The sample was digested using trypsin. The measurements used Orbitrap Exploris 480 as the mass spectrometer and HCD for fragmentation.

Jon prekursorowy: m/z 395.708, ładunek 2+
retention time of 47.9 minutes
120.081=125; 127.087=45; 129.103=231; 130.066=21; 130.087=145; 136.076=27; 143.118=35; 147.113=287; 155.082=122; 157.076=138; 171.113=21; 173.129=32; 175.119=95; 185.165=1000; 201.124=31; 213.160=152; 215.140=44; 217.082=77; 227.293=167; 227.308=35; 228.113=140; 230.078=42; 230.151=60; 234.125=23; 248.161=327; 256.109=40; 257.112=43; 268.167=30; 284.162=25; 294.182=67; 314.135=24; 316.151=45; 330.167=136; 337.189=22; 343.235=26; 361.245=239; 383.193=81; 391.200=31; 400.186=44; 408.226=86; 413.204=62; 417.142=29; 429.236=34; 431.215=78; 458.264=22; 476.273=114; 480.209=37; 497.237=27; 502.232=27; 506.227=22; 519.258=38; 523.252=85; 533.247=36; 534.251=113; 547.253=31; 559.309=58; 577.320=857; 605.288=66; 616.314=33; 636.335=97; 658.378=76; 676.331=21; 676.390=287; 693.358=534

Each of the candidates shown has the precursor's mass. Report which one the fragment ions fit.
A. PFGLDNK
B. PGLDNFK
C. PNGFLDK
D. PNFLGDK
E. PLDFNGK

Answer: B (PGLDNFK). Ion types: b and y; matched: 2 for A, 10 for B, 2 for C, 2 for D and 2 for E.

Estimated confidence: firm, 99%
Identified fragments:
147.113,y_1
294.182,y_2
408.226,y_3
523.252,y_4
636.335,y_5
693.358,y_6
155.082,b_2
268.167,b_3
383.193,b_4
497.237,b_5
129.103,y_1-H2O
130.087,y_1-NH3
391.200,y_3-NH3
506.227,y_4-NH3
676.331,y_6-NH3
480.209,b_5-NH3
127.087,a_2
400.186,int GLDN
120.081,imm F